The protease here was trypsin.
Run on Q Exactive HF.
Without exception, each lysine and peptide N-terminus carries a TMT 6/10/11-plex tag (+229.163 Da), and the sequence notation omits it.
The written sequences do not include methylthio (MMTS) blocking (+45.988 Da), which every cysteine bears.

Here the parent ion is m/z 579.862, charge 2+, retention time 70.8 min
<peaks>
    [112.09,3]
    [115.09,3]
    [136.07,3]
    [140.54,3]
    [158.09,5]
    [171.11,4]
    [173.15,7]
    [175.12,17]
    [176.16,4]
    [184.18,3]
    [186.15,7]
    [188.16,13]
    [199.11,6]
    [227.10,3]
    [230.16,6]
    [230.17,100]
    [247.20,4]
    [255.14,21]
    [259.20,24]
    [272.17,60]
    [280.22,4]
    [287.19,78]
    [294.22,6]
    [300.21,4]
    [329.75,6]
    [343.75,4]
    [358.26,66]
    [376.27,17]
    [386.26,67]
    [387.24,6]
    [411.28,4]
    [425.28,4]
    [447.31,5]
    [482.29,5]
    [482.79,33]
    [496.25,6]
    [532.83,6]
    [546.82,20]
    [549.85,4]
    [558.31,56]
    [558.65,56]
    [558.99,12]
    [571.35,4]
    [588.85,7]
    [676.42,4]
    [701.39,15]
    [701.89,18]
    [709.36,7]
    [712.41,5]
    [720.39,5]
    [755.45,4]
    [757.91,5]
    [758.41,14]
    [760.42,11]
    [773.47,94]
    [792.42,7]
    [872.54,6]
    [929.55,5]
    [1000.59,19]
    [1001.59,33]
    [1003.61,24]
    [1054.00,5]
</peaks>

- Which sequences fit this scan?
  GVPTQAK - high, 95%

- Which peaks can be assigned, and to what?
  376.27 = y1, 447.31 = y2, 676.42 = y4, 773.47 = y5, 387.24 = y5++, 872.54 = y6, 287.19 = b1, 386.26 = b2, 712.41 = b5, 259.20 = a1, 358.26 = a2, 571.35 = parent-NH3++, 230.17 = whole tag